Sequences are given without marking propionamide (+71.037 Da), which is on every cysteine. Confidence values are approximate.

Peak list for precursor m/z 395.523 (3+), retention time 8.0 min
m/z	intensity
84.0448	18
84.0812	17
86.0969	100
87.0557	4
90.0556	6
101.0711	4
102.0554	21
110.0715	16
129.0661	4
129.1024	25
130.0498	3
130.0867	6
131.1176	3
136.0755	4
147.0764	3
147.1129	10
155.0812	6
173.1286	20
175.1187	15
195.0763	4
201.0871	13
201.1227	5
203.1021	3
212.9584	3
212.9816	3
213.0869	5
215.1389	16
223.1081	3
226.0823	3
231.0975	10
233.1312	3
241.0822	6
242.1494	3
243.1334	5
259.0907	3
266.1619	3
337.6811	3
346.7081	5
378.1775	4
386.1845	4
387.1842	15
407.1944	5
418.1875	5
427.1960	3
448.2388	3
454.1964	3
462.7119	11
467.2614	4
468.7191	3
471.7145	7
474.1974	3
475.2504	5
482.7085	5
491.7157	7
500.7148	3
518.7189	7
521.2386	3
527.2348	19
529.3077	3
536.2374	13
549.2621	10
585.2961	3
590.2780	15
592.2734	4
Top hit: LEENNHKTEA
Assignment confidence: confident, 99%
Chemical formula: C48H77N15O20; Bonds covered: 6 of 9; Protein match: CD166 antigen (ALCAM, Q9BH13); Location: 574-583; Organism: Bos taurus
Peak assignments: 84.0448 is immonium E-H2O; 84.0812 is immonium K-NH3; 86.0969 is immonium L/I; 87.0557 is immonium N; 90.0556 is y1; 102.0554 is immonium E; 110.0715 is immonium H; 201.0871 is y2-H2O; 215.1389 is a2; 243.1334 is b2; 407.1944 is y7++; 448.2388 is y4; 462.7119 is y8-H2O++; 471.7145 is y8++; 527.2348 is y9-H2O++; 536.2374 is y9++; 585.2961 is y5

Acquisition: Organism of origin: Bos taurus. The sample: strain: German Holstein; material: kidney cortex and medulla; medium: total mixed ration, 15% crude protein. Cleaved with trypsin. Instrument = Q Exactive HF.